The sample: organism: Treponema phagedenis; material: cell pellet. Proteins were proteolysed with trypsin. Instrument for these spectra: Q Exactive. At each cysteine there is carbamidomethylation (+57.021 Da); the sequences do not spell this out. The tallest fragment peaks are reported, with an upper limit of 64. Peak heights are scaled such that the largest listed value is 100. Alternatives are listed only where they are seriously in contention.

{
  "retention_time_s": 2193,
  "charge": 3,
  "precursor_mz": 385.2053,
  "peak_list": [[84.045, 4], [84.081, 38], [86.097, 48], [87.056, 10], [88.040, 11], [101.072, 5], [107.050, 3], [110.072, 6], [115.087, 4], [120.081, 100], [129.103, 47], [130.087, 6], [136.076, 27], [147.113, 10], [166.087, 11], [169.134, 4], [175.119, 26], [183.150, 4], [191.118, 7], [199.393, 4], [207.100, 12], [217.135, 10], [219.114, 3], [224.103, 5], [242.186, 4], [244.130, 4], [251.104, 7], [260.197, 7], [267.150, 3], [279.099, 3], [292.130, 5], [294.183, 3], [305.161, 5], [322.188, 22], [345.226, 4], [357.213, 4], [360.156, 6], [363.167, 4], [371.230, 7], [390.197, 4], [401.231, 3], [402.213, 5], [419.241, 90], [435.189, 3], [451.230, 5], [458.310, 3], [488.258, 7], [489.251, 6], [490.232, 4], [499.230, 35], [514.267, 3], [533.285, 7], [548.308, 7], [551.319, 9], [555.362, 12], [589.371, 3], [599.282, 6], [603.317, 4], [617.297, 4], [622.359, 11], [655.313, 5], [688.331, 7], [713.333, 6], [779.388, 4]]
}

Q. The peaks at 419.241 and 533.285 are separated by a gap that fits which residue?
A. Between the peaks lies a gap of 114.044, matching asparagine (N), for which the residue mass is 114.043.

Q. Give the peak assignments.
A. y1 at 175.119, y2 at 322.188, y3 at 419.241, y4 at 533.285, b2 at 242.186, b3 at 357.213, y2-17 at 305.161, y3-18 at 401.231, y3-17 at 402.213, y6-18 at 779.388, y6-18^2 at 390.197, b5-18 at 603.317, int(KD) at 244.130, int(DY-28) at 251.104, int(DY) at 279.099, immonium K-17 at 84.081, immonium L/I at 86.097, immonium N at 87.056, immonium D at 88.040, immonium F at 120.081, immonium Y at 136.076

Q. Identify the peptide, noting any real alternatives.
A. LKDYTNPFR, probability 0.98

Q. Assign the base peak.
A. mz=120.081; ion=immonium F; description=the immonium ion of phenylalanine

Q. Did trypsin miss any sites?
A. 1, on the C-terminal side of K2.

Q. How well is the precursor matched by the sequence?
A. By calculation the m/z is 385.2049, which means an error of +1.1 ppm.

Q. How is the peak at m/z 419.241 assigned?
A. m/z 419.241 corresponds to y3, i.e. the last 3 residues (PFR), charge 1+.